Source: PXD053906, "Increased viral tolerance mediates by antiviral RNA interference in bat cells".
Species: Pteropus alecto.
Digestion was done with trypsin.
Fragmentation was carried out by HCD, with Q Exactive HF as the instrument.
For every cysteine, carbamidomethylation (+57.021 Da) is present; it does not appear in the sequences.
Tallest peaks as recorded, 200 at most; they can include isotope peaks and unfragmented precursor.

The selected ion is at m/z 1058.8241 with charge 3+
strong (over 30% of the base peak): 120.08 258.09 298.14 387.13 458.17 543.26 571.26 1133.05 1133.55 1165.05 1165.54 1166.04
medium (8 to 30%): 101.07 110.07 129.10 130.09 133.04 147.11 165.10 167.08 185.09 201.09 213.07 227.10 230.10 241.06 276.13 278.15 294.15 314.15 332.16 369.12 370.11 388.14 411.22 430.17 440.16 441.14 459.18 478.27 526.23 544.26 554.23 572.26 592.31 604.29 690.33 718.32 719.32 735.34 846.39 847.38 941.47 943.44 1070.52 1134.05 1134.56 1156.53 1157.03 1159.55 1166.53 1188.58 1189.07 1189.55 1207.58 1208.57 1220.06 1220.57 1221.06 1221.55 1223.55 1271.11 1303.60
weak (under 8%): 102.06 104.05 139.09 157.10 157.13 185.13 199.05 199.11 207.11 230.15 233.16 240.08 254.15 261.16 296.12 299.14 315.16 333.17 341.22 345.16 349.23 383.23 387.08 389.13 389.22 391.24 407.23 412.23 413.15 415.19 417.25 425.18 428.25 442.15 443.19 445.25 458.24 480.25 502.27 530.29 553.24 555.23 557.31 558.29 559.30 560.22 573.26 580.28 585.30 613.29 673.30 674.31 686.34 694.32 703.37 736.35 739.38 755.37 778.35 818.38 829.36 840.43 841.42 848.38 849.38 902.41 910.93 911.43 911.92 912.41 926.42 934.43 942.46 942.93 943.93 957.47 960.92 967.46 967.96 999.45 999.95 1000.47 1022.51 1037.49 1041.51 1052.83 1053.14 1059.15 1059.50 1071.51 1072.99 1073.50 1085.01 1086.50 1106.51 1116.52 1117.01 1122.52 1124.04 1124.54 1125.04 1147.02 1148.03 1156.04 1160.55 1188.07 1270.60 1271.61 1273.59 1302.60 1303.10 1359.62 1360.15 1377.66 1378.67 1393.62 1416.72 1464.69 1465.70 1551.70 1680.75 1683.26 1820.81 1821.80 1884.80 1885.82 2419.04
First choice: CPEALFQPSFLGM[Oxidation]ESSGIHETTFNSIMK
Confidence: 99%
Other contenders: none in contention
Monoisotopic mass: 3173.4508 Da; Mass error: -0.1 ppm; Backbone bonds with an ion: 19 of 27; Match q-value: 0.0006; Protein's organism: Pteropus alecto; Measured neutral mass: 3173.450 Da; Order not fixed by the main ion series: C1-P2, F10-L11, G12-I18
Peak assignments: y1 +K = 147.11, y2 +M = 278.15, y3 +I = 391.24, y4 +S = 478.27, y5 +N = 592.31, y6 +F = 739.38, y7 +T = 840.43, y8 +T = 941.47, y9 +E = 1070.52, y10 +H = 1207.58, y10++ = 604.29, y17++ = 942.93, y19++ +FL = 1072.99, y20++ +S = 1116.52, y21++ +P = 1165.05, y23++ +FQ = 1302.60, b2 +CP = 258.09, b3 +E = 387.13, b4 +A = 458.17, b5 +L = 571.26, b6 +F = 718.32, b7 +Q = 846.39, b8 +P = 943.44, y1-H2O = 129.10, y1-NH3 = 130.09, y17-CH4SO++ = 910.93, y21-CH4SO++ = 1133.05, y21-H2O++ = 1156.04, y21-NH3++ = 1156.53, y22-H2O++ = 1220.06, y22-NH3++ = 1220.57, b2-H2O = 240.08, b3-H2O = 369.12, b4-H2O = 440.16, b5-H2O = 553.24, b7-NH3 = 829.36, b11-NH3 = 1273.59, b22-NH3 = 2419.04, a1 = 133.04, a2 = 230.10, a4 = 430.17, a5 = 543.26, a6 = 690.33, parent-CH4SO+++ = 1037.49, parent-H2O+++ = 1052.83, parent-NH3+++ = 1053.14, internal PS-CO = 157.10, internal AL-CO = 157.13, internal PS-H2O = 167.08, internal PS = 185.09, internal AL = 185.13, internal PE-CO = 199.11, internal EA = 201.09, internal PE = 227.10, internal LF-CO = 233.16, internal LF = 261.16, internal FQ = 276.13, internal PEA = 298.14, internal PSF = 332.16, internal LFQ = 389.22, internal PEAL = 411.22, internal PSFL = 445.25, internal PSFLG = 502.27, internal PEALF = 558.29, imm Q = 101.07, imm E = 102.06, imm M = 104.05, imm H = 110.07, imm F = 120.08, internal PEA iso1 = 299.14, internal PSF iso1 = 333.17, b3 iso1 = 388.14, internal PEAL iso1 = 412.23, b4 iso1 = 459.18, a5 iso1 = 544.26, b5 iso1 = 572.26, b5 iso2 = 573.26, b6 iso1 = 719.32, y7 iso1 = 841.42, y17-CH4SO++ iso1 = 911.43, y9 iso1 = 1071.51, y19++ iso1 = 1073.50, y21-CH4SO++ iso1 = 1133.55, y21-CH4SO++ iso2 = 1134.05, y21-CH4SO++ iso3 = 1134.56, y21-NH3++ iso1 = 1157.03, y21++ iso1 = 1165.54, y21++ iso2 = 1166.04, y21++ iso3 = 1166.53, y22-NH3++ iso1 = 1221.06, y23++ iso1 = 1303.10, y23++ iso2 = 1303.60